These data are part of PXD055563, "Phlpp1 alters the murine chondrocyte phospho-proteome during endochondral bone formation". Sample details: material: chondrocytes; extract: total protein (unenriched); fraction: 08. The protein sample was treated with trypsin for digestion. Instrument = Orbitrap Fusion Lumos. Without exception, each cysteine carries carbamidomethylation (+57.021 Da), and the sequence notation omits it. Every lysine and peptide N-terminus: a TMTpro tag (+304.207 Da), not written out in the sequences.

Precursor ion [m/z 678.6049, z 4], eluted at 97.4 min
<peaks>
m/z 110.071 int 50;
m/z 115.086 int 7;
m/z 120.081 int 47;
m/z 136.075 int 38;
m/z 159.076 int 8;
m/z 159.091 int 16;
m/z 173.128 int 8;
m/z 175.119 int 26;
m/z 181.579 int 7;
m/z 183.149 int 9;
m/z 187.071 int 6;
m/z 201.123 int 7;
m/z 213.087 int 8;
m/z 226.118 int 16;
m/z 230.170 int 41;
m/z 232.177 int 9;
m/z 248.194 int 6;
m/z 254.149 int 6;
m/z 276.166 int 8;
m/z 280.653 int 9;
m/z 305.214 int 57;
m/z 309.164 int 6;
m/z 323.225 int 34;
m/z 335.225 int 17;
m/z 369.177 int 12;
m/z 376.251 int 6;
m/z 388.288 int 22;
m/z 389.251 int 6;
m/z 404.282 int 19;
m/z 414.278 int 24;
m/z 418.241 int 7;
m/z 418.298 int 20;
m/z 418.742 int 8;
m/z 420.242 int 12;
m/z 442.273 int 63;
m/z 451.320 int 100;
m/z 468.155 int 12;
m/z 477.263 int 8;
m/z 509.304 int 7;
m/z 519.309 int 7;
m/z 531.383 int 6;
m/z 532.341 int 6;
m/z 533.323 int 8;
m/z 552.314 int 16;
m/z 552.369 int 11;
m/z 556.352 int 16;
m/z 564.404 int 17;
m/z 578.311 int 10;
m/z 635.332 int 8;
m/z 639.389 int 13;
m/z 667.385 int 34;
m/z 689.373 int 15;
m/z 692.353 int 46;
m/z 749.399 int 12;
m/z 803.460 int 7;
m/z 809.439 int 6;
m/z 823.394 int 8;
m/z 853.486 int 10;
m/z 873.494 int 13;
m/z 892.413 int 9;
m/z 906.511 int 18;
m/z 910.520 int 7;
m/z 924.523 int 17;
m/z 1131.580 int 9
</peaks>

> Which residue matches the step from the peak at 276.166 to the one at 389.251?
Gap 113.085: leucine or isoleucine (L/I), residue mass 113.084.

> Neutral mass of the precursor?
2710.390 Da; that is (m/z − 1.00728) times 4.

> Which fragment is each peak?
- imm(H), 110.07
- imm(Y), 136.08
- y1, 175.12
- y2, 276.17
- intact tag, 305.21
- y3, 389.25
- a1, 414.28
- b5-18(2+), 418.24
- b1, 442.27
- b7(2+), 519.31
- y4, 552.31
- a3, 639.39
- b3, 667.39
- y5, 689.37
- b5, 853.49
- y7, 873.49
- b6-18, 906.51
- b6, 924.52
- y9, 1131.58

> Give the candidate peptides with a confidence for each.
{"HPQVSALLGEEDEEALHYLTR": "99%"}